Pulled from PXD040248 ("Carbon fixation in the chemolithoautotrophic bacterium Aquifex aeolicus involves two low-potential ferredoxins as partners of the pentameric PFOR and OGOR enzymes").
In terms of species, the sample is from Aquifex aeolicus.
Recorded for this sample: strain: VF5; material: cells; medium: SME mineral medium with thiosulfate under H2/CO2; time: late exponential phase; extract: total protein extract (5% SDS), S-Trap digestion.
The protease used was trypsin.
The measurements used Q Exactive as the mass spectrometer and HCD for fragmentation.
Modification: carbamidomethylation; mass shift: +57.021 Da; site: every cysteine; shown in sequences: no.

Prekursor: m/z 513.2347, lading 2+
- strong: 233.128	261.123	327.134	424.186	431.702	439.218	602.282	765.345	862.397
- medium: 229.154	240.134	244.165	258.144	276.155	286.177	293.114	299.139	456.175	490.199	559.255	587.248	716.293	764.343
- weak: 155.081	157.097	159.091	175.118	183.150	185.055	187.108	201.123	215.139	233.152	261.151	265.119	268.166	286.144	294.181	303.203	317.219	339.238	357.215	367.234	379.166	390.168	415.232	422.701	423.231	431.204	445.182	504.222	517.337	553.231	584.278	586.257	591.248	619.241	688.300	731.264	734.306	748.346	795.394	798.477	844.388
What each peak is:
y2	276.155
y3	439.218
y4	602.282
y5	765.345
y6	862.397
y6(2+)	431.702
b2	261.123
b3	424.186
b4	587.248
y2-H2O	258.144
y6-H2O	844.388
y6-H2O(2+)	422.701
a2	233.128
a4	559.255
int(YE-CO)	265.119
int(YE)	293.114
int(YY-CO)	299.139
int(YY)	327.134
int(YYE)	456.175
int(YYY)	490.199
int(YYYE)	619.241
int(PYYYE)	716.293
Best hit: YPYYYEK
How sure: near certain, 98%
Elemental formula: C52H64N8O14; Monoisotopic mass: 1024.4542 Da; Error: +0.6 ppm; From protein: O-methyltransferase (omt, O67476); Neutral mass: 1024.455 Da; Cleavage: one end was not made by the enzyme; Order taken from the database: E6-K7